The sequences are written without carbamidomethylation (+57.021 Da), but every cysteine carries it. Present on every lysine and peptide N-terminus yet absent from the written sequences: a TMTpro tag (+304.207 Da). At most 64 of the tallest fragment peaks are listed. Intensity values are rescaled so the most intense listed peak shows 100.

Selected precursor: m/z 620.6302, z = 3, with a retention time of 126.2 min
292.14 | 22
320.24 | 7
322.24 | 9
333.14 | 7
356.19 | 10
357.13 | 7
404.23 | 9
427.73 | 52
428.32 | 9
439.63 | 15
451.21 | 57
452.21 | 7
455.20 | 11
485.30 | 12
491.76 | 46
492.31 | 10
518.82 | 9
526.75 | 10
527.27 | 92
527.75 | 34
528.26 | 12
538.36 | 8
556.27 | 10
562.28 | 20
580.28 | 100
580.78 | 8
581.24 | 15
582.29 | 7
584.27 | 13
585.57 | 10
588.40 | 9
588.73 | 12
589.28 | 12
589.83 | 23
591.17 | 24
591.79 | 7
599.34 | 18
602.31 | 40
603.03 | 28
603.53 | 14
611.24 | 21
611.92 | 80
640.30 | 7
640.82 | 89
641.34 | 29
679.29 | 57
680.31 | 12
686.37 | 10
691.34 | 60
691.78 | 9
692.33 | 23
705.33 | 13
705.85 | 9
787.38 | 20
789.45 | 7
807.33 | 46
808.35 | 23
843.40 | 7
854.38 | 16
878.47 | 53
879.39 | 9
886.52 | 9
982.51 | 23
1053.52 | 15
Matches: {"EQEYQAQVEEM(ox)R": "secure"}
Mods: oxidation on M11
Monoisotopic mass: 1858.8692 Da
Share of listed intensity explained: 54%
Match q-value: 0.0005
Protein match: Citron Rho-interacting kinase (CIT, O14578)
Fragment ions:
292.14 | 22 (n/a)
320.24 | 7 (n/a)
322.24 | 9 (y2)
333.14 | 7 (n/a)
356.19 | 10 (n/a)
357.13 | 7 (n/a)
404.23 | 9 (y6 2+)
427.73 | 52 (n/a)
428.32 | 9 (n/a)
439.63 | 15 (y7 2+)
451.21 | 57 (y3)
452.21 | 7 (y3 isotope)
455.20 | 11 (n/a)
485.30 | 12 (n/a)
491.76 | 46 (b5 2+)
492.31 | 10 (n/a)
518.82 | 9 (n/a)
526.75 | 10 (n/a)
527.27 | 92 (b6 2+)
527.75 | 34 (n/a)
528.26 | 12 (n/a)
538.36 | 8 (n/a)
556.27 | 10 (n/a)
562.28 | 20 (b2)
580.28 | 100 (y4)
580.78 | 8 (n/a)
581.24 | 15 (n/a)
582.29 | 7 (n/a)
584.27 | 13 (n/a)
585.57 | 10 (y9 2+)
588.40 | 9 (n/a)
588.73 | 12 (n/a)
589.28 | 12 (n/a)
589.83 | 23 (n/a)
591.17 | 24 (n/a)
591.79 | 7 (b7 2+)
599.34 | 18 (n/a)
602.31 | 40 (n/a)
603.03 | 28 (n/a)
603.53 | 14 (n/a)
611.24 | 21 (n/a)
611.92 | 80 (n/a)
640.30 | 7 (n/a)
640.82 | 89 (b8 2+)
641.34 | 29 (n/a)
679.29 | 57 (y5)
680.31 | 12 (y5 isotope)
686.37 | 10 (n/a)
691.34 | 60 (b3)
691.78 | 9 (n/a)
692.33 | 23 (n/a)
705.33 | 13 (n/a)
705.85 | 9 (n/a)
787.38 | 20 (n/a)
789.45 | 7 (y6-H2O)
807.33 | 46 (y6)
808.35 | 23 (y6 isotope)
843.40 | 7 (b11 2+)
854.38 | 16 (b4)
878.47 | 53 (y7)
879.39 | 9 (y7 isotope)
886.52 | 9 (n/a)
982.51 | 23 (b5)
1053.52 | 15 (b6)

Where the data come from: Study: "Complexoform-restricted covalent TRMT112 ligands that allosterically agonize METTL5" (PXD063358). Species sampled: Homo sapiens. Chemical proteomic (activity-based protein profiling) study of bicyclopyrrolidine acrylamide stereoprobes to find proteins they engage stereoselectively in human cancer cells, leading to a TRMT112 ligand that acts only in the METTL5 complex. These runs are fractions of one TMT multiplex from protein-directed ABPP in Ramos cells pretreated with non-alkyne competitors or DMSO and then with stereomatched alkyne probes. Recorded for this sample: strain: Ramos; material: cells; extract: streptavidin enrichment of probe-labelled proteins (protein-directed ABPP); method: TMT multiplex, MS3, Orbitrap; multiplexed conditions: DMSO or competitors FWG-1A, FWG-1B, FWG-2A, FWG-2B (50 µM, 3 h) followed by alkyne probes FWG-3A, FWG-3B, FWG-4A, FWG-4B (10 µM, 1 h); fraction: 02. Digestion of the proteins employed trypsin. How were the ions fragmented? By CID. Fragment tolerance: 0.5 m/z.